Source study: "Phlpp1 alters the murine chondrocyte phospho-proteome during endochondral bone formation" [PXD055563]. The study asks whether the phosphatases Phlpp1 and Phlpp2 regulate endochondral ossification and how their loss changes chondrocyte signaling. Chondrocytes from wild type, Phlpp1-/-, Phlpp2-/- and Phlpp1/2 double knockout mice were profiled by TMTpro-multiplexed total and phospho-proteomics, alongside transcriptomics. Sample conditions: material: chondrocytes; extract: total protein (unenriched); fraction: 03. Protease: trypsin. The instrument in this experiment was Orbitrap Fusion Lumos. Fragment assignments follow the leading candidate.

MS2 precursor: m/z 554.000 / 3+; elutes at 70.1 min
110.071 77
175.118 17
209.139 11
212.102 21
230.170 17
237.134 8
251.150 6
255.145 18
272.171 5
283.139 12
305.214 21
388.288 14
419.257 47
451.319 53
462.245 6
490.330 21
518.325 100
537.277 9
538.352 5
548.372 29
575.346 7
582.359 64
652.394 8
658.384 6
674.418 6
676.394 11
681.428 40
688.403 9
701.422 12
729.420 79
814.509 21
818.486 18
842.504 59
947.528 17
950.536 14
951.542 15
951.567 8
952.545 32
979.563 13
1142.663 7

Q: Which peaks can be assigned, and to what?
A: y1 451.319; y2 582.359; y3 681.428; y4 818.486; y7 1142.663; b1 419.257; b2 518.325; b4 729.420; b5 842.504; b6 979.563; a2 490.330; a4 701.422; a5 814.509; a6 951.567; internal HV-CO 209.139; internal PN 212.102; internal HV 237.134; internal LH 251.150; internal PNLH 462.245; immonium H 110.071; cleaved tag 305.214

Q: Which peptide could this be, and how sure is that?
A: (+304.21)-NVPNLHVMK(+304.21) - 0.99

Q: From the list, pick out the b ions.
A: b1, b2, b4, b5 and b6.

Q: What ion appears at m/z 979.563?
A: The signal at m/z 979.563 is annotated b6: the first 6 residues (NVPNLH), charge 1+.